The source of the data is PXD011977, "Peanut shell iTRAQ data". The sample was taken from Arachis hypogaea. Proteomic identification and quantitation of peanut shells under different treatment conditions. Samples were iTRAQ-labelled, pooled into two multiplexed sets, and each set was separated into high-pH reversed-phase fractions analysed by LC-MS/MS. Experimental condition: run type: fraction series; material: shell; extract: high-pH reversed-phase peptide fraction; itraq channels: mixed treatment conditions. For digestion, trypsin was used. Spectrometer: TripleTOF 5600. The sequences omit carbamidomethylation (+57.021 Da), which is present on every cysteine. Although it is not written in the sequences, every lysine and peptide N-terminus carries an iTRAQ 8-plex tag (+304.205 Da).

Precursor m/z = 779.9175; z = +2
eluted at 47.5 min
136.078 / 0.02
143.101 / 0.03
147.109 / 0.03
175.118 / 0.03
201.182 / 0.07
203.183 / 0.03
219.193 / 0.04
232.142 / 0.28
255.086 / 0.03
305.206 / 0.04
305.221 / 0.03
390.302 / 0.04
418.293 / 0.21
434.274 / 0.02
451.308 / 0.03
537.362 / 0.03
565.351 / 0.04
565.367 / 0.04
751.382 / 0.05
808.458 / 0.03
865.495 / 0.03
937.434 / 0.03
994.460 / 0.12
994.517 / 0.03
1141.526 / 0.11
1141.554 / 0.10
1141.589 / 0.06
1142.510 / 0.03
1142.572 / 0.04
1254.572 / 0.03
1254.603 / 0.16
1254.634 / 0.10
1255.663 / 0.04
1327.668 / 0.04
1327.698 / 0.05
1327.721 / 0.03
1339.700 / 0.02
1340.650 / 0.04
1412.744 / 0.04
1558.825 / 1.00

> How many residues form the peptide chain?
Length: 11 residues.

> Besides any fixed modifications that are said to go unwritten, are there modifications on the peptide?
No modifications to list.

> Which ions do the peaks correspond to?
136.08 imm(Y), 175.12 y1, 232.14 y2, 390.30 a1, 418.29 b1, 537.36 a2, 565.37 b2, 751.38 y7, 808.46 b4, 865.50 b5, 994.46 y9, 1141.55 y10, 1327.70 b9, 1558.83 precursor

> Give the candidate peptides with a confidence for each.
LFGWGYLADGR (confident)

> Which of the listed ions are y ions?
y1, y2, y7, y9 and y10.

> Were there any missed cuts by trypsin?
None present.